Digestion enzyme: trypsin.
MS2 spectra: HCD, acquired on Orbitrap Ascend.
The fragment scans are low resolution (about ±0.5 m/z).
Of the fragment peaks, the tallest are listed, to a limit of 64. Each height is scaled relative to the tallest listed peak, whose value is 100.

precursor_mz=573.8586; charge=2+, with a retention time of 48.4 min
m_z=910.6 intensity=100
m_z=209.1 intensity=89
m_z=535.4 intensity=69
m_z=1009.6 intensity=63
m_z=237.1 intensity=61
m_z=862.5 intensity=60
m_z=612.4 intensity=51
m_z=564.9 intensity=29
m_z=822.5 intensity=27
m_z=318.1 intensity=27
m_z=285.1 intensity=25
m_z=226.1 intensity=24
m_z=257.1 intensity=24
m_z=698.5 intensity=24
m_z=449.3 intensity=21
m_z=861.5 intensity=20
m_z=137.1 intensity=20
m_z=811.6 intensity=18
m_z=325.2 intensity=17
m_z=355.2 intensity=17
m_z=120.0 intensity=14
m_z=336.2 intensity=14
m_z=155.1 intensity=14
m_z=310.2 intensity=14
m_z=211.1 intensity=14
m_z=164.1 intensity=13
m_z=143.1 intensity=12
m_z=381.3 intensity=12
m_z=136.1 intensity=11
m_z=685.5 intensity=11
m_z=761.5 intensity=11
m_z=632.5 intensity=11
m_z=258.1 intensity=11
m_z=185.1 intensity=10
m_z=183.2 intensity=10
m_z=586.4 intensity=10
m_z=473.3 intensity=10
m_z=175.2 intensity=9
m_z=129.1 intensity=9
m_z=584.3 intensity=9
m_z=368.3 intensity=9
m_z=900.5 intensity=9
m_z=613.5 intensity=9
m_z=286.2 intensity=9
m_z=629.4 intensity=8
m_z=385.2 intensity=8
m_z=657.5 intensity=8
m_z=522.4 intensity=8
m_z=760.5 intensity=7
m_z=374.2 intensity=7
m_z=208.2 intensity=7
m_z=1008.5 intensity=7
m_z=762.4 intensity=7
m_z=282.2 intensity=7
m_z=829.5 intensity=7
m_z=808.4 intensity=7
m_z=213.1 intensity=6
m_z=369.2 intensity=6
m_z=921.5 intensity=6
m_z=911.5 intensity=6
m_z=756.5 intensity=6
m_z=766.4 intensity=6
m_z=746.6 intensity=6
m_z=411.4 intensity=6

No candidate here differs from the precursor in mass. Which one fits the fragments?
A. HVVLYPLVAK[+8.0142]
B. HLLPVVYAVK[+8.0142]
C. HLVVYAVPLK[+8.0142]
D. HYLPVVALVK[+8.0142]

It is A, HVVLYPLVAK[+8.0142]. Matched b and y ions stand at 16 for A, 5 for B, 6 for C and 3 for D.

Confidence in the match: confident
Ions assigned:
- 136.1: immonium Y
- 137.1: y1-H2O
- 155.1: y1
- 208.2: y2-H2O
- 209.1: a2
- 226.1: y2
- 237.1: b2
- 318.1: b3-H2O
- 325.2: y3
- 336.2: b3
- 449.3: b4
- 535.4: y5
- 564.9: precursor-H2O 2+
- 584.3: a5
- 612.4: b5
- 613.5: b5 M+1
- 698.5: y6
- 811.6: y7
- 822.5: b7
- 910.6: y8
- 911.5: y8 M+1
- 921.5: b8
- 1009.6: y9